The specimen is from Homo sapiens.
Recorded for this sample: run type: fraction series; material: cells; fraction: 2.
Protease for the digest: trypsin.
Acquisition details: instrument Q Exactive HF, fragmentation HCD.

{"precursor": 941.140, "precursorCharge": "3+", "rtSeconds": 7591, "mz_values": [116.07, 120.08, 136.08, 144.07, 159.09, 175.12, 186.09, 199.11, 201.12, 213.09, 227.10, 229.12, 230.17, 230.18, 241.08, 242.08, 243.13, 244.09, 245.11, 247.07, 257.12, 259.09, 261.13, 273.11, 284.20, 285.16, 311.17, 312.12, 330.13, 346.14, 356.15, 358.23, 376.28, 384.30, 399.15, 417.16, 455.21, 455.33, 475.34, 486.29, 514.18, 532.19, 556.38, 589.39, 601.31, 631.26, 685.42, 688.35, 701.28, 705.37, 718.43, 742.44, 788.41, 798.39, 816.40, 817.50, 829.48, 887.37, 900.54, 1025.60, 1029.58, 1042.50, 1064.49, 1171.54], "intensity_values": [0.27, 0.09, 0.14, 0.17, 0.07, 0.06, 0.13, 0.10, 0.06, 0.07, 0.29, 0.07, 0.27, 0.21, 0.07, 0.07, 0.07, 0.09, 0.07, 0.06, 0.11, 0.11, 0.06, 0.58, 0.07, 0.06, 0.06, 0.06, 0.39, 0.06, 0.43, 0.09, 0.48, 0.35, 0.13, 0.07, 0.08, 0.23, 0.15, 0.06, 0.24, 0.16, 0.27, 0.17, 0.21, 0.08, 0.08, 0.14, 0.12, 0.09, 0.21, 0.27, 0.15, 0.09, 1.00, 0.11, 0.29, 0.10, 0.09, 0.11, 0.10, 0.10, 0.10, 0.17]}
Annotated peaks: 376.28 -> y1 +K[TMT6plex], 475.34 -> y2 +V, 589.39 -> y3 +N, 718.43 -> y4 +E, 817.50 -> y5 +V, 358.23 -> b1 +[TMT6plex]-Q, 486.29 -> b2 +Q, 601.31 -> b3 +D, 688.35 -> b4 +S, 816.40 -> b5 +Q, 1042.50 -> b7 +PE, 1171.54 -> b8 +E, 900.54 -> y6-CH4SO, 1029.58 -> y7-CH4SO, 798.39 -> b5-H2O, 788.41 -> a5, 346.14 -> VMD internal, 356.15 -> PEE internal, 455.21 -> PEEV internal, 701.28 -> PEEVMD internal, 230.17 -> cleaved tag
Suggested sequence: [TMT6plex]-QQDSQPEEVMDVLEM[Oxidation]VENVK[TMT6plex]
Certainty: 70%
Alternative assignments: [TMT6plex]-QQDSQPEEVM[Oxidation]DVLEMVENVK[TMT6plex] (30%)
The fragments leave the site open.
Species: Homo sapiens | Observed mass: 2820.398 Da